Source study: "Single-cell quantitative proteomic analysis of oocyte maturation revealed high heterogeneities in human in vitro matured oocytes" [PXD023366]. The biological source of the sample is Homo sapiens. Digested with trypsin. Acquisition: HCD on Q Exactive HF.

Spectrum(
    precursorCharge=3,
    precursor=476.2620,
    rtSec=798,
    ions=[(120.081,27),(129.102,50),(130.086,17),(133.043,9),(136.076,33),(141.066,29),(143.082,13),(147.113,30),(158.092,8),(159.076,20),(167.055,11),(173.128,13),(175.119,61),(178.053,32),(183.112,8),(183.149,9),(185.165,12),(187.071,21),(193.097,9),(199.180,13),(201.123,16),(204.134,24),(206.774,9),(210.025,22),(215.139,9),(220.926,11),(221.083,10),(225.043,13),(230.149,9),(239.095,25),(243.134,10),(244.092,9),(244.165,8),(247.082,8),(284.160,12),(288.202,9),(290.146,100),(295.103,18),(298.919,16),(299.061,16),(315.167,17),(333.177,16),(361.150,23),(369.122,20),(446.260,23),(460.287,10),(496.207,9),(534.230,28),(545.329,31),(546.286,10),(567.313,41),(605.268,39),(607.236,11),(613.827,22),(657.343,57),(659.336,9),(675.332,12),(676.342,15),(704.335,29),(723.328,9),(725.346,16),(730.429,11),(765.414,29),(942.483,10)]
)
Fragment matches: 175.119 [y1], 546.286 [y4], 675.332 [y5], 942.483 [y8], 613.827 [y10++], 657.343 [y11++], 201.123 [b2], 158.092 [y1-NH3], 183.112 [b2-H2O], 173.128 [a2]
Proposed sequence: LSQRPAVEELER - 0.99
Modified residues: none; Matched intensity: 17%; Backbone bonds with an ion: 6 of 11; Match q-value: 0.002; Protein's organism: Homo sapiens; Order not fixed by the main ion series: Q3-R4, P5-V7, E9-E11